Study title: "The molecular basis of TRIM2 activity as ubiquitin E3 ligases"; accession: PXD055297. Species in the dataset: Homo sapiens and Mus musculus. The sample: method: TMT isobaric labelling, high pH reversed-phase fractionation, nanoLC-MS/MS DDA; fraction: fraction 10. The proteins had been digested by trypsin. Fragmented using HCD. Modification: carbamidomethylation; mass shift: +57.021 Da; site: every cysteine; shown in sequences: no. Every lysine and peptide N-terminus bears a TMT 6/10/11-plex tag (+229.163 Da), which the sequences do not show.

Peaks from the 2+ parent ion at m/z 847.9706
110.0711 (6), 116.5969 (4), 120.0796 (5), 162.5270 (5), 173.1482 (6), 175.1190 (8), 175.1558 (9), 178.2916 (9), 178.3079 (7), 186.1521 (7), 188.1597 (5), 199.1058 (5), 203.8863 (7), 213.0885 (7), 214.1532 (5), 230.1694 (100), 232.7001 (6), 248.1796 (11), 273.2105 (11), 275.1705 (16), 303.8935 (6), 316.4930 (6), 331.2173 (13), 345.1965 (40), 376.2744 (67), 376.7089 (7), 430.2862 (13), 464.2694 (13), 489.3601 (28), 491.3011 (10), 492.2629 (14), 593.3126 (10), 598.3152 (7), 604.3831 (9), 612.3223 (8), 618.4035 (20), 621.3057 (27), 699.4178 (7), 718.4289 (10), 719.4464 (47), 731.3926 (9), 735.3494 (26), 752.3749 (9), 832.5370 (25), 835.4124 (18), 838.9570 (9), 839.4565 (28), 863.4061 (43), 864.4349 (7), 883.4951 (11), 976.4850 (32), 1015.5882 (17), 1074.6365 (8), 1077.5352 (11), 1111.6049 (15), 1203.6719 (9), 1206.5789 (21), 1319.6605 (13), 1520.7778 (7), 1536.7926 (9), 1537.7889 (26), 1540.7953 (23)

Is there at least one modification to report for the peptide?
None to report.

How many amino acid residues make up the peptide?
Peptide length = 10 residues.

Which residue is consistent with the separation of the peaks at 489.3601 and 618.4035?
Delta = 129.0434; match: glutamate (E) (residue mass 129.0426).

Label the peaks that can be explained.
[(376.27, "y1 +K"), (489.36, "y2 +L"), (618.40, "y3 +E"), (719.45, "y4 +T"), (832.54, "y5 +I"), (1074.64, "y7 +NQ"), (1203.67, "y8 +E"), (345.20, "b1 +D"), (492.26, "b2 +F"), (621.31, "b3 +E"), (735.35, "b4 +N"), (863.41, "b5 +Q"), (976.49, "b6 +I"), (1077.54, "b7 +T"), (1206.58, "b8 +E"), (1319.66, "b9 +L"), (464.27, "a2"), (593.31, "a3"), (835.41, "a5"), (838.96, "precursor-H2O++"), (839.46, "precursor-NH3++"), (120.08, "immonium F"), (230.17, "whole tag")]

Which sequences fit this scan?
DFENQITELK (prob. 99%)

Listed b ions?
b1, b2, b3, b4, b5, b6, b7, b8 and b9.

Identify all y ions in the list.
y1, y2, y3, y4, y5, y7 and y8.